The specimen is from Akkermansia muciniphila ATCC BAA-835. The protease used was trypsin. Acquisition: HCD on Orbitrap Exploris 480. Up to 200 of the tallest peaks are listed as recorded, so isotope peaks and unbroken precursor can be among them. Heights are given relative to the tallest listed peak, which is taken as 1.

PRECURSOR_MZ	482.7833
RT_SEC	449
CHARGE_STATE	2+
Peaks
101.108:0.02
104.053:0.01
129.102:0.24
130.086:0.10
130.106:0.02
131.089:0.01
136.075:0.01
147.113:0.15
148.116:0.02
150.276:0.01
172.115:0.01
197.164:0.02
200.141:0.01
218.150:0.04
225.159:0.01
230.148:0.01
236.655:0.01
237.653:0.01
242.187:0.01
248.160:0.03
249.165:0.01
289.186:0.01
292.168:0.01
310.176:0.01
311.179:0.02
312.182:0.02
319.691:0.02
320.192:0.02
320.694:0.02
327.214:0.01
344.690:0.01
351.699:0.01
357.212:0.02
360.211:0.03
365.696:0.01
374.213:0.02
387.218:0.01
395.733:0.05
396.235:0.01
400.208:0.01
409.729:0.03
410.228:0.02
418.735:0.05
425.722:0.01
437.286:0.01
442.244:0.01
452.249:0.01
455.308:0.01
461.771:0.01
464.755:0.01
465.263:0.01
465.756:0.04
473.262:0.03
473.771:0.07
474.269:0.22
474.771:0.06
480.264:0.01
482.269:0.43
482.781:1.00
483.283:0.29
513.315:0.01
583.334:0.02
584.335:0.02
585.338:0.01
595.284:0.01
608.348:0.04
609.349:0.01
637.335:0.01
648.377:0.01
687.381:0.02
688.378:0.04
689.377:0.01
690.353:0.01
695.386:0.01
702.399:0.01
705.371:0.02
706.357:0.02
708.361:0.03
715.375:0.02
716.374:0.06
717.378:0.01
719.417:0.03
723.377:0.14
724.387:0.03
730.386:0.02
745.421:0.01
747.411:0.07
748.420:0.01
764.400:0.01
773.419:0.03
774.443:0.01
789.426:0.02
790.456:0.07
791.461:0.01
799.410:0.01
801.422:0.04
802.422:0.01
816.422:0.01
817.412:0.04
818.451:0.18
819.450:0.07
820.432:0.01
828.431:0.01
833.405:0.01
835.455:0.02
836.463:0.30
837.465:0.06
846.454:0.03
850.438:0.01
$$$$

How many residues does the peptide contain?
Residue count: 8.

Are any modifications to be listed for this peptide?
Negative.

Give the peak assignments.
y1 +K 147.113
y2 +A 218.150
y3 +A 289.186
y4 +Y 452.249
y5 +R 608.348
y6 +D 723.377
y7 +L 836.463
y7^2 418.735
b2 +KL 242.187
b3 +D 357.212
b4 +R 513.315
b6 +YA 747.411
b6^2 374.213
b7 +A 818.451
b7^2 409.729
y1-H2O 129.102
y1-NH3 130.086
y2-H2O 200.141
y6-H2O 705.371
y6-NH3 706.357
b2-NH3 225.159
b6-NH3 730.386
b6-NH3^2 365.696
b7-NH3 801.422
a1 101.108
a6 719.417
a7 790.456
p-H2O^2 473.771
p-NH3^2 474.269
p^2 482.781
imm Y 136.075
y1-H2O 13C 130.106
y1-NH3 13C 131.089
y1 13C 148.116
b7^2 13C 410.228
p-NH3^2 13C 474.771
p^2 13C 483.283
y5 13C 609.349
y6 13C 724.387
b6 13C 748.420
a7 13C 791.461
b7-NH3 13C 802.422
b7 13C 819.450
y7 13C 837.465

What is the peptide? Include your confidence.
KLDRYAAK
Posterior probability: 99%
Next best: none found